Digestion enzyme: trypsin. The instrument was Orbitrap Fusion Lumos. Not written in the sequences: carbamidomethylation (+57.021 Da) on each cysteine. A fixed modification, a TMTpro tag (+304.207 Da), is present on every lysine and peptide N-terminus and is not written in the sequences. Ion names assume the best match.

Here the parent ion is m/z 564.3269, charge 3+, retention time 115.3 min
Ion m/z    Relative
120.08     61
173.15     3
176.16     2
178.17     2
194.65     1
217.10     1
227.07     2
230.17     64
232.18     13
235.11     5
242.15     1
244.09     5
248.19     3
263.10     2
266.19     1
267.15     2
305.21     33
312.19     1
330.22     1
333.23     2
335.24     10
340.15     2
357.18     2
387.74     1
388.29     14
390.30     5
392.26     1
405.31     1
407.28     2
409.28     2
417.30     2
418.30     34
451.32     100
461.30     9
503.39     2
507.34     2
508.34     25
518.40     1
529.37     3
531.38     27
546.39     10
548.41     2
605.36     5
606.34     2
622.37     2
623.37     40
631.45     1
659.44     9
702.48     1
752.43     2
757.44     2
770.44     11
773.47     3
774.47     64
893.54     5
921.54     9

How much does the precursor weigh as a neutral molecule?
Take the m/z, subtract 1.00728, multiply what remains by 3, and you get 1689.959 Da.

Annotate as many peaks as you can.
451.32 (y1), 508.34 (y2), 623.37 (y3), 312.19 (y3^2), 770.44 (y4), 418.30 (b1), 531.38 (b2), 659.44 (b3), 774.47 (b4), 921.54 (b5), 605.36 (y3-18), 606.34 (y3-17), 752.43 (y4-18), 757.44 (b4-17), 390.30 (a1), 503.39 (a2), 631.45 (a3), 893.54 (a5), 235.11 (int DF-28), 242.15 (int LQ), 244.09 (int QD), 263.10 (int DF), 357.18 (int LQD), 120.08 (F immonium), 305.21 (cleaved tag)

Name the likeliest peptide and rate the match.
- LLQDFFN(+0.98)GK (confidence 0.99)